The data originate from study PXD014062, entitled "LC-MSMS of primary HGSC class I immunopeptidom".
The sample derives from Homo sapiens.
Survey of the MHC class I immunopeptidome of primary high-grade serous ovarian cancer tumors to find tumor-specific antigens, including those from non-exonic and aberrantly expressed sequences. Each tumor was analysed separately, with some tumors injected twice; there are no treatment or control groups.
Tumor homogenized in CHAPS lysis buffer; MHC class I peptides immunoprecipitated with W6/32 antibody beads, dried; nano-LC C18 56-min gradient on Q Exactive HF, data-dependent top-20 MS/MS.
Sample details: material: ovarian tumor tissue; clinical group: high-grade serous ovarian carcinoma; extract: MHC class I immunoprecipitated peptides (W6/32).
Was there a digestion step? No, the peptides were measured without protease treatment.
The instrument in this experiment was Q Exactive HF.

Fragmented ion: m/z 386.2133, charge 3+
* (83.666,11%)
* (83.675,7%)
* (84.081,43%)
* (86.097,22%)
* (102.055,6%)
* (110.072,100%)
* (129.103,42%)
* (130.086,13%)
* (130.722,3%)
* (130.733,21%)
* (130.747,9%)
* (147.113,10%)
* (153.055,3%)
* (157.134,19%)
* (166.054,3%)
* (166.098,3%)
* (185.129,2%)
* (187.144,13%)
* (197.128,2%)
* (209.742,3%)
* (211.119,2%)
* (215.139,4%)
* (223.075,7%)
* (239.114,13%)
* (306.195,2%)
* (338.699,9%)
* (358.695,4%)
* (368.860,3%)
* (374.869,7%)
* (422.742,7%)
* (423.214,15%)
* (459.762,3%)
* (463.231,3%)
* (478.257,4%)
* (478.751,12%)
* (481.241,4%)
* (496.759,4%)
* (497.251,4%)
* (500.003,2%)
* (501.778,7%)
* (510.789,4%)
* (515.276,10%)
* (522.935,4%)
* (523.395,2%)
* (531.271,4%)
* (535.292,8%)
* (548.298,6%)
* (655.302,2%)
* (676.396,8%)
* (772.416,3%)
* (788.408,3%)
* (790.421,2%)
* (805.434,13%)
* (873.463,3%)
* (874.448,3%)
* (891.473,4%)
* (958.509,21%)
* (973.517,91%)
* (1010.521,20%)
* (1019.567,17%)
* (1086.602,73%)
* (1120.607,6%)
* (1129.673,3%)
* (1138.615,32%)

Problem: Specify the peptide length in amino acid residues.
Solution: The peptide has 9 residues.

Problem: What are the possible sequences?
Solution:
  HTLEKRMNK (99%)

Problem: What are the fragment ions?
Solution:
| m/z | ion |
|---|---|
| 84.081 | K-NH3 immonium |
| 86.097 | L/I immonium |
| 102.055 | E immonium |
| 110.072 | H immonium |
| 129.103 | y1-H2O |
| 130.086 | y1-NH3 |
| 147.113 | y1 |
| 211.119 | a2 |
| 239.114 | b2 |
| 338.699 | y5(2+) |
| 459.762 | y7(2+) |
| 463.231 | b4-H2O |
| 481.241 | b4 |
| 496.759 | b8-H2O(2+) |
| 497.251 | b8-NH3(2+) |
| 501.778 | y8-NH3(2+) |
| 531.271 | y4-NH3 |
| 548.298 | y4 |
| 676.396 | y5 |
| 788.408 | y6-NH3 |
| 805.434 | y6 |
| 1010.521 | b8 |
| 1019.567 | y8 |

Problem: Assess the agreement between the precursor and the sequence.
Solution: We calculate m/z 386.2134, so the error is -0.2 ppm.